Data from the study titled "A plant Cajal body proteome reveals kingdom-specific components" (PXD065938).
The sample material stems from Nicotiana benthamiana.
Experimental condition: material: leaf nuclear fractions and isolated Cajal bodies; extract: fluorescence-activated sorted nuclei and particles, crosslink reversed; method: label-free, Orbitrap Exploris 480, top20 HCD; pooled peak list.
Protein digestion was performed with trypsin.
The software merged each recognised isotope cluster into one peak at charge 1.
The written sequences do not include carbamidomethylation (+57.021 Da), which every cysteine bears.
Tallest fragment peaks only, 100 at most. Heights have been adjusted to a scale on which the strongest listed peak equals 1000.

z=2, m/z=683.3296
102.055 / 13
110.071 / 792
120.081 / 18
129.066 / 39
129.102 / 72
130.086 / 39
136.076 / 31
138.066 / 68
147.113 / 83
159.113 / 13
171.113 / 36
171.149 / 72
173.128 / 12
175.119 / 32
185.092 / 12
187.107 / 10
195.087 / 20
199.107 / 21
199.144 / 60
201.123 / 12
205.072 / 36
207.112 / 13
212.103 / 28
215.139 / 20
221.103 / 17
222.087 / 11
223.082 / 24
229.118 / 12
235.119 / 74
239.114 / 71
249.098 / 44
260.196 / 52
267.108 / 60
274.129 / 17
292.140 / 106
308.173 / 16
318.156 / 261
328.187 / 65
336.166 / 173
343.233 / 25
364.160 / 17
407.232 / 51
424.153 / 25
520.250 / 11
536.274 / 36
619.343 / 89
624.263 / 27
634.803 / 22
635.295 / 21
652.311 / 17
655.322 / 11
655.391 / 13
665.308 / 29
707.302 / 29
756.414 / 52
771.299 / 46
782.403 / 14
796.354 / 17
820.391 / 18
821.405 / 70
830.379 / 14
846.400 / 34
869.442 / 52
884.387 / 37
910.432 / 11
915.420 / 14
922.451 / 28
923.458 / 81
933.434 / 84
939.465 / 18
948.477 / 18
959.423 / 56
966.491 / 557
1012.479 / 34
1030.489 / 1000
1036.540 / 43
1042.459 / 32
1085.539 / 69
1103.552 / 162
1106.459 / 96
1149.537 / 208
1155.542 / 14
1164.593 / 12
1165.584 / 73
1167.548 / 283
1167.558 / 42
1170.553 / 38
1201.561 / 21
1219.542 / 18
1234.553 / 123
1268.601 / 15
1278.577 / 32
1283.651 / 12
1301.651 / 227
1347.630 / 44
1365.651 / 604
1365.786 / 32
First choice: PTHPSYFEM[+15.9949]IK, 99%
Mods: oxidation on M9 | Precursor mass error: +0.9 ppm | Share of listed intensity explained: 73% | Bonds covered: 9 of 10 | Observed mass: 1364.645 Da | Cleavage: one end was not made by the enzyme | Stretches of unproven order: Y6-F7
Fragment ions: [(102.06, "imm. E"), (110.07, "imm. H"), (120.08, "imm. F"), (129.10, "y1-H2O"), (130.09, "y1-NH3"), (136.08, "imm. Y"), (147.11, "y1"), (171.11, "a2"), (185.09, "int(PS)"), (199.11, "b2"), (221.10, "int(TH-H2O)"), (235.12, "int(HP)"), (239.11, "int(TH)"), (260.20, "y2"), (308.17, "a3"), (318.16, "b3-H2O"), (336.17, "b3"), (343.23, "y3-CH4SO"), (407.23, "y3"), (424.15, "int(FEM[+15.9949])"), (520.25, "b5"), (536.27, "y4"), (619.34, "y5-CH4SO"), (624.26, "int(PSYFE)"), (634.80, "y10^2"), (665.31, "b6-H2O"), (771.30, "int(PSYFEM[+15.9949])"), (782.40, "y6-CH4SO"), (830.38, "b7"), (846.40, "y6"), (869.44, "y7-CH4SO"), (915.42, "y7-H2O"), (933.43, "y7"), (959.42, "b8"), (966.49, "y8-CH4SO"), (1012.48, "y8-H2O"), (1030.49, "y8"), (1042.46, "b9-CH4SO"), (1103.55, "y9-CH4SO"), (1106.46, "b9"), (1149.54, "y9-H2O"), (1155.54, "b10-CH4SO"), (1167.55, "y9"), (1219.54, "b10"), (1268.60, "y10"), (1365.65, "precursor")]